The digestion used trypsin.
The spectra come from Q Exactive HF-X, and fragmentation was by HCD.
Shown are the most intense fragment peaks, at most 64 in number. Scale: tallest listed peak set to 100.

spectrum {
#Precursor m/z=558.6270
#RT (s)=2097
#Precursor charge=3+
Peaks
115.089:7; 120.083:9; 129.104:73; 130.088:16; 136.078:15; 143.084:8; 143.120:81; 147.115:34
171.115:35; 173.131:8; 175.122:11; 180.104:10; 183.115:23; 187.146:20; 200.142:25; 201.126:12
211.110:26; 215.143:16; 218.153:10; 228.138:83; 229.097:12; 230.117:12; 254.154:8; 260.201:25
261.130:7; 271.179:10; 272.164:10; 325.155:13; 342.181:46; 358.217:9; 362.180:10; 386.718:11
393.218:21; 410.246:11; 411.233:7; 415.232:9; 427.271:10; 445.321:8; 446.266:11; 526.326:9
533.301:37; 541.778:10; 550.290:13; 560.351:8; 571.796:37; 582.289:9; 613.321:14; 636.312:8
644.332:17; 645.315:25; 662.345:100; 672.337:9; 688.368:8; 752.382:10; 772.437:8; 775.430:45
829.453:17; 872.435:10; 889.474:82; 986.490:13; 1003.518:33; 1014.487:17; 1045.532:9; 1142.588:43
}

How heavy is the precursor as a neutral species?
From (m/z − 1.00728) × 3 we get 1672.859 Da.

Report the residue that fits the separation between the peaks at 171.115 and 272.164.
Delta = 101.049; match: threonine (T) (residue mass 101.048).

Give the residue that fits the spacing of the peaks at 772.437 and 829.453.
Measured gap 57.016 versus residue mass 57.021: a match to glycine (G).

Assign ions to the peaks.
143.120: a2, 129.104: y1-H2O, 1142.588: y11, 571.796: y11++, 171.115: b2, 147.115: y1, 200.142: y2-H2O, 645.315: y12++, 829.453: y8, 130.088: y1-NH3, 201.126: y2-NH3, 386.718: y7++, 272.164: b3, 362.180: internal-TLM[+15.9949], 218.153: y2, 752.382: y14++, 415.232: y8++, 1045.532: y10, 636.312: y12-H2O++, 560.351: y5, 254.154: b3-H2O, 445.321: y4, 772.437: y7

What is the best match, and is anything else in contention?
AVTLM[+15.9949]PSEGPDDVKAK
Estimated confidence: 99%

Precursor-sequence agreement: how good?
theoretical_mz=558.6187; error=+14.9 ppm.